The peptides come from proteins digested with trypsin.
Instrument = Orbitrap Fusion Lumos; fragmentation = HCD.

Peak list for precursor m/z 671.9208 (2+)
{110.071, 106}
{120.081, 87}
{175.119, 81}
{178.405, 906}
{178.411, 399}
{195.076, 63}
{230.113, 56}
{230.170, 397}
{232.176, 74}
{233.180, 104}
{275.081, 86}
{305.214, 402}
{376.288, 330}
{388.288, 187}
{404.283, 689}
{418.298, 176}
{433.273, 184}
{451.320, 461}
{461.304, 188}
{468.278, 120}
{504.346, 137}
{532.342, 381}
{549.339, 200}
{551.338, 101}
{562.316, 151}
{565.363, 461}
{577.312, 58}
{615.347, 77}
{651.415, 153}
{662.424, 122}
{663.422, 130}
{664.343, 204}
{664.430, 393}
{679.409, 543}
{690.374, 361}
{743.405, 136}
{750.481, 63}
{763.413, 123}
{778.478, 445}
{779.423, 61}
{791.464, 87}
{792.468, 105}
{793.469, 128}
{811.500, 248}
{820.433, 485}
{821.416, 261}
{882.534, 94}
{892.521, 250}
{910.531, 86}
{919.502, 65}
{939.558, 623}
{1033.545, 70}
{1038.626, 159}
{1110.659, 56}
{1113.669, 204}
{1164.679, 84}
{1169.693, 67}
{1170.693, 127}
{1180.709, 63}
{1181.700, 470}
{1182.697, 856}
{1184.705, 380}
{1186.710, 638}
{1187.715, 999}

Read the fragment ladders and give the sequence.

The neutral mass of the precursor (m/z 671.9208, 2+) is 1341.827 Da.

Series: y; read from: C-terminus; start: water plus a proton (19.018):
y1 451.320: +432.302 = K(+304.21)
y2 565.363: +114.043 = N
y3 664.430: +99.067 = V
y4 811.500: +147.070 = F
y5 882.534: +71.034 = A
y6 939.558: +57.024 = G
The whole peptide (MH+) lies 403.28 above the last y ion, matching V with the terminal +304.21

b series read N-terminus first; origin at a proton (1.007):
b1 404.283: +403.276 = V with the terminal +304.21
b2 461.304: +57.021 = G
b3 532.342: +71.038 = A
b4 679.409: +147.067 = F
b5 778.478: +99.069 = V
b6 892.521: +114.043 = N
Difference between MH+ less water and the last b ion: 432.30 = K(+304.21)

The peptide that matches is (tmtpro)-VGAFVNK(tmtpro), with a calculated mass of 1341.827 Da.

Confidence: 99%
Explained peaks: 451.32 = y1; 565.36 = y2; 664.43 = y3; 811.50 = y4; 882.53 = y5; 939.56 = y6; 404.28 = b1; 461.30 = b2; 532.34 = b3; 679.41 = b4; 778.48 = b5; 892.52 = b6; 376.29 = a1; 504.35 = a3; 651.42 = a4; 750.48 = a5; 120.08 = imm F; 305.21 = whole tag